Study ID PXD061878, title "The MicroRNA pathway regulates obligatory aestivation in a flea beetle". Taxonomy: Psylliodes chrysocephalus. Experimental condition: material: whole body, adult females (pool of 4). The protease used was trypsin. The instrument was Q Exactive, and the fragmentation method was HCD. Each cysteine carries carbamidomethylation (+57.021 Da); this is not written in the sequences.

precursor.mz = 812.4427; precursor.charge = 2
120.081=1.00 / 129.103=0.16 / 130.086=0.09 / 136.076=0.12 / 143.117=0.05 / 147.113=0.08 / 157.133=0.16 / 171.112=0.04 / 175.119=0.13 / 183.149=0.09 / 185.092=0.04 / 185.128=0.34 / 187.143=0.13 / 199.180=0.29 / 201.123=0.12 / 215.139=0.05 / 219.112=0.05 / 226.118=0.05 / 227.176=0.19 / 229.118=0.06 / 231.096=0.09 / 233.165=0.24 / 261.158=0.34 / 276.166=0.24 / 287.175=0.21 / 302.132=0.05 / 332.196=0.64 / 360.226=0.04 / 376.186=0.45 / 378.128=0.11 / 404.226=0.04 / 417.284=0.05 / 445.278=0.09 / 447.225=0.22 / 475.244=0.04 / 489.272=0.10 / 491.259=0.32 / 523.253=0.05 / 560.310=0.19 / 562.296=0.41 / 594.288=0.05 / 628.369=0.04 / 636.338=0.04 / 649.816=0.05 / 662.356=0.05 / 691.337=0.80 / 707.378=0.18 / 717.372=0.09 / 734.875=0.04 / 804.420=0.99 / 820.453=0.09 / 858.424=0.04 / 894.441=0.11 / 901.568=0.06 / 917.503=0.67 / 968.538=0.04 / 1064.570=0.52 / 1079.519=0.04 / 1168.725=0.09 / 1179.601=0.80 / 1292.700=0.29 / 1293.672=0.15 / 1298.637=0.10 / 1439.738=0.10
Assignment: LAFLDFLIEASQTR - 99%
PTMs: none
Molecular formula: C75H118N18O22
Calculated monoisotopic mass: 1622.8668 Da
Precursor error: +2.5 ppm
Backbone bonds with an ion: 12 of 13
Protein's organism: Psylliodes chrysocephalus
Precursor neutral mass: 1622.871 Da
Order not fixed by the main ion series: L1-A2
Peaks accounted for: 120.08 is imm F; 157.13 is a2; 175.12 is y1; 185.13 is b2; 199.18 is int LI-CO; 201.12 is int LD-CO; 219.11 is int AF; 227.18 is int LI; 229.12 is int LD; 233.17 is int FL-CO; 261.16 is int FL; 276.17 is y2; 332.20 is b3; 376.19 is int FLD; 404.23 is y3; 417.28 is a4; 445.28 is b4; 447.23 is int AFLD; 489.27 is int LDFL; 491.26 is y4; 523.25 is int FLDF; 560.31 is b5; 562.30 is y5; 691.34 is y6; 707.38 is b6; 804.42 is y7; 820.45 is b7; 917.50 is y8; 1064.57 is y9; 1179.60 is y10; 1292.70 is y11; 1439.74 is y12